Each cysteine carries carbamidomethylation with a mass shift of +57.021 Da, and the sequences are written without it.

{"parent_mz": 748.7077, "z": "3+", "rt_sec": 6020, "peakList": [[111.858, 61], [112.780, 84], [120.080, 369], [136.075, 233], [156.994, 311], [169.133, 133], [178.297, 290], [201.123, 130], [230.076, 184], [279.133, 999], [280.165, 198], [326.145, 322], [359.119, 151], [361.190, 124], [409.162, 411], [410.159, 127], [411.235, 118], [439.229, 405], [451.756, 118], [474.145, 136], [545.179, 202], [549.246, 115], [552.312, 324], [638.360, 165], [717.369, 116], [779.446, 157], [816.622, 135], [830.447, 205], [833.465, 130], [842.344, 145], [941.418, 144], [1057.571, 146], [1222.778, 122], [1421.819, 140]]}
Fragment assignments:
- y2 +PY, 279.133
- y6, 717.369
- y7 +I, 830.447
- y9 +NL, 1057.571
- b2 +ND, 230.076
- b3 +E, 359.119
- b4 +D, 474.145
- b5 +A, 545.179
- b8 +PVT, 842.344
- b9 +V, 941.418
- int. VT, 201.123
- int. STH, 326.145
- int. ISTH, 439.229
- immonium F, 120.080
- immonium Y, 136.075
Candidate peptides:
  NDEDAPVTVFVNLISTHIPY (99%)
Modifications: none; Elemental formula: C102H154N24O33; Monoisotopic mass: 2243.1110 Da; Cleavages seen: 10 of 19; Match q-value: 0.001; Source protein: Type 2 DNA topoisomerase 6 subunit B (top6B, A0A2L1C7T4); Protein's organism: Methanococcus maripaludis; Observed mass: 2243.101 Da; Residues whose order the peaks leave open: N1-D2, P6-T8, F10-V11, N12-L13, S15-I18, P19-Y20

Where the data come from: Sample source (organism): Methanococcus maripaludis. Sample details: material: Strep-Tactin affinity-purified protein complexes. The peptides come from proteins digested with trypsin. Instrument of acquisition: Orbitrap Fusion Lumos.